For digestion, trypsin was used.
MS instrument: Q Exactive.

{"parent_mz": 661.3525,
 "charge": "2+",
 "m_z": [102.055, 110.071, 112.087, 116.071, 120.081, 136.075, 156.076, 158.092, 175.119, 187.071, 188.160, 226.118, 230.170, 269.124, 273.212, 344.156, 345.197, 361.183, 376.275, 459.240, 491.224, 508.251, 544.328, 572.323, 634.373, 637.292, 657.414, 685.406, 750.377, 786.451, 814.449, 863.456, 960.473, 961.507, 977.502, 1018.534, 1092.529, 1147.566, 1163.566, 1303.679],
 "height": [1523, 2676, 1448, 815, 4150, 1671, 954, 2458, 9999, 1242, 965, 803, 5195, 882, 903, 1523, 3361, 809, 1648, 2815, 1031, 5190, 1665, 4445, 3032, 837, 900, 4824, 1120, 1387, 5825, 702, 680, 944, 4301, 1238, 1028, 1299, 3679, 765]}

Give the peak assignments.
175.12 y1; 361.18 y3; 508.25 y4; 637.29 y5; 750.38 y6; 863.46 y7; 977.50 y8; 345.20 b1; 459.24 b2; 572.32 b3; 685.41 b4; 814.45 b5; 1018.53 b7; 158.09 y1-NH3; 344.16 y3-NH3; 491.22 y4-NH3; 960.47 y8-NH3; 544.33 a3; 657.41 a4; 786.45 a5; 187.07 int GE; 102.06 imm E; 112.09 imm R-NH3; 120.08 imm F; 230.17 whole tag

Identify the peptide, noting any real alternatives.
[TMT6plex]-DNLLQ[Deamidated]FGER, probability 99%

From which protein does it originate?
EF-hand domain-containing protein (NEMVEDRAFT_v1g245074, A7SG90), residues 116 to 124.

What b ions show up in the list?
b1, b2, b3, b4, b5 and b7.

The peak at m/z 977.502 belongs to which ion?
The annotation at m/z 977.502 is y8, which stands for the last 8 residues (NLLQFGER), charge 1+.